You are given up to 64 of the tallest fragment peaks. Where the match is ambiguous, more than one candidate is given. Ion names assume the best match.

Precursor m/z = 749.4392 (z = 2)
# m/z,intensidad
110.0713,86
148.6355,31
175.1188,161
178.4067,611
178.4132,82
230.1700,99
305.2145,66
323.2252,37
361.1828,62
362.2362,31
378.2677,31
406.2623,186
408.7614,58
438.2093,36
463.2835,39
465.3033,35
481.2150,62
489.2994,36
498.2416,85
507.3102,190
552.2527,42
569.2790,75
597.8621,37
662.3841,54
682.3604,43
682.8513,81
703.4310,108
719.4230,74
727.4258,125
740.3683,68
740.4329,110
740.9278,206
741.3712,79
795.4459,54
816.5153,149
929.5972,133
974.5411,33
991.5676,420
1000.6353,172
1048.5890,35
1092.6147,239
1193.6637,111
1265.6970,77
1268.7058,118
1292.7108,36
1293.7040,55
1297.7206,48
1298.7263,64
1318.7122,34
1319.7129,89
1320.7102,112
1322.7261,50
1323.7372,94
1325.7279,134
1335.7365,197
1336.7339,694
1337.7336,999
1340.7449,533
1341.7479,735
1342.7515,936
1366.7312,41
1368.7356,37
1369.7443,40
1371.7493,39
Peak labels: 110.0713: immonium H | 175.1188: y1 | 305.2145: tag ion | 361.1828: y3 | 378.2677: a1 | 406.2623: b1 | 481.2150: y4-NH3 | 489.2994: b2-H2O | 498.2416: y4 | 507.3102: b2 | 552.2527: y5-NH3 | 569.2790: y5 | 597.8621: b9++ | 662.3841: b10++ | 682.3604: y6 | 703.4310: b4 | 740.4329: precursor-H2O++ | 740.9278: precursor-NH3++ | 795.4459: y7 | 816.5153: b5 | 929.5972: b6 | 974.5411: y9-NH3 | 991.5676: y9 | 1000.6353: b7 | 1092.6147: y10
Suggested sequence: [TMTpro]-TTPVLLAHGER
Certainty: 0.99
Next best: none in contention
Modifications: a TMTpro tag on the N-terminus
Monoisotopic mass: 1496.8636 Da
Precursor mass error: +0.2 ppm
Explained intensity: 29%
Backbone bonds with an ion: 9 of 10
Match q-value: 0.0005
Taxon: Homo sapiens
Observed mass: 1496.864 Da
Specificity: one end was not made by the enzyme

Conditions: Origin (species): Homo sapiens. Digestion protease: trypsin. MS2 spectra: HCD, acquired on Orbitrap Fusion Lumos.